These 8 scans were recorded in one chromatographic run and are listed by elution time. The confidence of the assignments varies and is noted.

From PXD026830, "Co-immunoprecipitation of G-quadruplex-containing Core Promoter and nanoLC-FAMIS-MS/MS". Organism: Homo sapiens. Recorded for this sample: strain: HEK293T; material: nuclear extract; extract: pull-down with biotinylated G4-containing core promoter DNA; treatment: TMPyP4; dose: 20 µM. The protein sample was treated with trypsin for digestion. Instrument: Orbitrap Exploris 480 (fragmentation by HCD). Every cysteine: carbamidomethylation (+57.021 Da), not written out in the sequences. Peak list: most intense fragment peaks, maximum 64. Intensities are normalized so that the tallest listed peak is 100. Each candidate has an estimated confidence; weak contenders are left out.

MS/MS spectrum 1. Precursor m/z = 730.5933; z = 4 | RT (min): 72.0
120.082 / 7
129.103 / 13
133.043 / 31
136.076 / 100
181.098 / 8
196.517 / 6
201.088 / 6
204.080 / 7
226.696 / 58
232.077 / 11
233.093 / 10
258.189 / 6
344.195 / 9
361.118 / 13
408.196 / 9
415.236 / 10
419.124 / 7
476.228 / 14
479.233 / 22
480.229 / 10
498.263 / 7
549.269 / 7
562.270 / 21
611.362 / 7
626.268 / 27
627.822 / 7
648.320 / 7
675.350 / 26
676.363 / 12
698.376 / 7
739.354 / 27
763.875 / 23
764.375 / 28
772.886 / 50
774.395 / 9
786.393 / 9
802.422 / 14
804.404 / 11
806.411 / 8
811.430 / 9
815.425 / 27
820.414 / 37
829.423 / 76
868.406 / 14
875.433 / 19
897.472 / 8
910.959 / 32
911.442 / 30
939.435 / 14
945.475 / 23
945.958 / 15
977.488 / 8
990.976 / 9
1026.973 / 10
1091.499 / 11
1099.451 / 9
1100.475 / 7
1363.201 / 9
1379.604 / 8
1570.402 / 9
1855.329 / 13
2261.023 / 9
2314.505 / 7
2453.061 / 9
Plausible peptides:
- FDGRPTKPPPNSYSLYCAELM(+15.99)ANM(+15.99)K, probability 0.90
Molecular formula: C127H195N33O40S3 | Explained intensity: 62% | Cleavages seen: 11 of 24
Ion assignments:
y3 408.20
y4 479.23
y5 626.27
y6 739.35
y7 868.41
y8 939.44
b4 476.23
b7 802.42
b14++ 772.89
b15++ 829.42
b16++ 910.96
b17++ 990.98
y1-H2O 129.10
y3-CH4SO 344.20
y4-CH4SO 415.24
y5-CH4SO 562.27
y6-CH4SO 675.35
y7-CH4SO 804.40
y8-CH4SO 875.43
b14-H2O++ 763.88
b14-NH3++ 764.38
b15-H2O++ 820.41
int AE 201.09
int CA-CO 204.08
int CA 232.08
int CAE 361.12
immonium F 120.08
immonium C(cam) 133.04
immonium Y 136.08

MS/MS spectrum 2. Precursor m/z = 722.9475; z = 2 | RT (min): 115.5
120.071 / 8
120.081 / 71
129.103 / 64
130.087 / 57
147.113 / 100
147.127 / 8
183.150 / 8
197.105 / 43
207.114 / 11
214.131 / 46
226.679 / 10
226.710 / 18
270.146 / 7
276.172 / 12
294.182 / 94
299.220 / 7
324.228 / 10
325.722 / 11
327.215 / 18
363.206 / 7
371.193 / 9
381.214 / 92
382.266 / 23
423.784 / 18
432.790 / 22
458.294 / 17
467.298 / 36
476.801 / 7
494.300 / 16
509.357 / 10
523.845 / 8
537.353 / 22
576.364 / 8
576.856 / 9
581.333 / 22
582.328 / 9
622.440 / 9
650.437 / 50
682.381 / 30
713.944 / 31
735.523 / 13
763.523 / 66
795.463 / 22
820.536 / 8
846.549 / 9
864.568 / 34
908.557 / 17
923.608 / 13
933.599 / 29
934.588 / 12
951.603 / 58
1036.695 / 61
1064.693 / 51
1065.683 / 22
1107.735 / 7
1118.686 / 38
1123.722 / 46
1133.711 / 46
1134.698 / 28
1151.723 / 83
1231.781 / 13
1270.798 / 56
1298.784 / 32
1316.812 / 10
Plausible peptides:
- GRIPLLLTSLSFK, probability 0.99
Molecular formula: C68H117N17O17 | Explained intensity: 90% | Cleavages seen: 10 of 12
Ion assignments:
y1 147.11
y2 294.18
y3 381.21
y4 494.30
y5 581.33
y6 682.38
y7 795.46
y8 908.56
y10 1118.69
y11 1231.78
b2 214.13
b3 327.22
b5 537.35
b6 650.44
b6++ 325.72
b7 763.52
b7++ 382.27
b8 864.57
b8++ 432.79
b9 951.60
b10 1064.69
b11 1151.72
b11++ 576.36
b12 1298.78
y1-H2O 129.10
y1-NH3 130.09
y2-H2O 276.17
y3-H2O 363.21
b2-NH3 197.11
b8-H2O++ 423.78
b9-H2O 933.60
b9-H2O++ 467.30
b10-H2O++ 523.85
b11-H2O 1133.71
b11-NH3 1134.70
a3 299.22
a5 509.36
a6 622.44
a7 735.52
a9 923.61
a10 1036.70
a11 1123.72
a12 1270.80
prec-H2O++ 713.94
int IPL 324.23
immonium F 120.08

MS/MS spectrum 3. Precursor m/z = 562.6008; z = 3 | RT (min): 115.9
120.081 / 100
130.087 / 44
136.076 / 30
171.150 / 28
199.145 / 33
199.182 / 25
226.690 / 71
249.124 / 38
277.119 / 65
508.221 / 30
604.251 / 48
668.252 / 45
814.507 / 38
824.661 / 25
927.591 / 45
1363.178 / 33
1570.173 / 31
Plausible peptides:
- FEILSVESLCEGM(+15.99)R, probability 0.60
Ion assignments:
y4 508.22
y5 668.25
b2 277.12
y5-CH4SO 604.25
a2 249.12
immonium F 120.08

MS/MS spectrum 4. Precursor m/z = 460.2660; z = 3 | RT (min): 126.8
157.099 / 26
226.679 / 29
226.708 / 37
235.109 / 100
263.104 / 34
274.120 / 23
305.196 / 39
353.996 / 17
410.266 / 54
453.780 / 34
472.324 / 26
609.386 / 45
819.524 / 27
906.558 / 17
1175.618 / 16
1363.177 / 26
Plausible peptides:
- DFLPSPLHALLR, probability 0.90
Molecular formula: C65H103N17O16 | Explained intensity: 68% | Cleavages seen: 5 of 11
Ion assignments:
y4 472.32
y5 609.39
y5++ 305.20
y7 819.52
y7++ 410.27
y8 906.56
y8++ 453.78
b2 263.10
a2 235.11

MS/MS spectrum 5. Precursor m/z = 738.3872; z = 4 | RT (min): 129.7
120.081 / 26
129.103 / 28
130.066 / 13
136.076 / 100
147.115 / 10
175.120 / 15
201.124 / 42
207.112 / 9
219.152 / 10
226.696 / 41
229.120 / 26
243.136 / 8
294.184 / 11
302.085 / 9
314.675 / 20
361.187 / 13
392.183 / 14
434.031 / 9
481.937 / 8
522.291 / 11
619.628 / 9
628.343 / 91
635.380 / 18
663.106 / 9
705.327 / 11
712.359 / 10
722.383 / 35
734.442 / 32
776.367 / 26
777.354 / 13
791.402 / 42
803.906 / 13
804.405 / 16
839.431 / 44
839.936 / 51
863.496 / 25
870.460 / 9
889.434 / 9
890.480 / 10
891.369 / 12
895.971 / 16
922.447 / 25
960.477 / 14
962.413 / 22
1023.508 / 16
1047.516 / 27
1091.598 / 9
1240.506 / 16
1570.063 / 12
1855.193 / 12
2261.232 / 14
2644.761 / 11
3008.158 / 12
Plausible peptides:
- KSGEKPLLGGSLM(+15.99)EYAILSAIAAM(+15.99)NEPK, probability 0.90
Molecular formula: C129H216N32O42S2 | Explained intensity: 44% | Cleavages seen: 10 of 27
Ion assignments:
y1 147.12
y6 705.33
y7 776.37
y8 889.43
y9 960.48
y10 1047.52
b14++ 722.38
b15++ 803.91
b16++ 839.43
b17++ 895.97
y1-H2O 129.10
y12-H2O++ 628.34
immonium Y 136.08
b15++ iso1 804.41
b16++ iso1 839.94
Probably co-isolated: DLYANTVLSGGTTMYPGIADR [z=3] - y1 175.12, b2 229.12, y3 361.19, b3 392.18, y7 791.40, y8 922.45

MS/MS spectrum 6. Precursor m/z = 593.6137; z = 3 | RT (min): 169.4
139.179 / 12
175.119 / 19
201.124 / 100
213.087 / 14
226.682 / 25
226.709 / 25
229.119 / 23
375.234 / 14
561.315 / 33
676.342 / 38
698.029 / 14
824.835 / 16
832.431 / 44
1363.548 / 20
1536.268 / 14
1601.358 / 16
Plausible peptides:
- DLEEALEM(+15.99)GVDWSLR, probability 0.90
Molecular formula: C76H119N19O28S | Explained intensity: 64% | Cleavages seen: 6 of 14
Ion assignments:
y1 175.12
y3 375.23
y4 561.32
y5 676.34
y7 832.43
b2 229.12
a2 201.12

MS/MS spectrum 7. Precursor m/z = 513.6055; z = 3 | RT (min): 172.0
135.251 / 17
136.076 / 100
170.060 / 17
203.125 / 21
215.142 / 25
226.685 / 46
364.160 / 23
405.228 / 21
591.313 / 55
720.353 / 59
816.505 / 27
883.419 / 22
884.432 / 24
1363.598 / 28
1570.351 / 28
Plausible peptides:
- LTLSQIYEWMVR, probability 0.90
Molecular formula: C71H111N17O19S | Explained intensity: 55% | Cleavages seen: 5 of 11
Ion assignments:
y3 405.23
y4 591.31
y5 720.35
y6 883.42
b2 215.14
immonium Y 136.08

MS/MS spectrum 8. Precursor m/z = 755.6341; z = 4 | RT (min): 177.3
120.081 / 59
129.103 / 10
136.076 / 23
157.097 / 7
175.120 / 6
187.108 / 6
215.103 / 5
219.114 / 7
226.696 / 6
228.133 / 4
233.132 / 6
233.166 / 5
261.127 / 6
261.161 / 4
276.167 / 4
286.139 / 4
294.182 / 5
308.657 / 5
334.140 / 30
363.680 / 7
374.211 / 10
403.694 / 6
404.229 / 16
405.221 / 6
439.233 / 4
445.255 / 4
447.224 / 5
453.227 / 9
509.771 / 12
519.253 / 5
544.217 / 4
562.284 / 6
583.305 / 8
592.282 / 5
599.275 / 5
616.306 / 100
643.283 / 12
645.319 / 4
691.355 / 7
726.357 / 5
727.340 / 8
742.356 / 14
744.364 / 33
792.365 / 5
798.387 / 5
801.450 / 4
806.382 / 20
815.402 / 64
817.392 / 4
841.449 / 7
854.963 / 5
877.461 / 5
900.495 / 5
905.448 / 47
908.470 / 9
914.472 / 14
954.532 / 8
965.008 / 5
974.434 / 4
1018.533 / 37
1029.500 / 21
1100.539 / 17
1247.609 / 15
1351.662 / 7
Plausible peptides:
- HYAGDVVYSVIGFIDKNKDTLFQDFK, probability 0.60
Ion assignments:
y2 294.18
y15++ 908.47
y16++ 965.01
b5 544.22
b6 643.28
b7 742.36
y1-H2O 129.10
y4-H2O 519.25
b9-H2O 974.43
immonium F 120.08
immonium Y 136.08
Probably co-isolated: M(+15.99)LIAM(+15.99)VDVIFADVAQPDQTR [z=3] - y1 175.12, b2 261.13, y2 276.17, b3 374.21, y3 404.23, b5 592.28, y5 616.31, b6 691.36, y6 744.36, b7 806.38, y7 815.40, b8 905.45, y8 914.47, b9 1018.53, y9 1029.50, y10 1100.54, y11 1247.61, b12 1351.66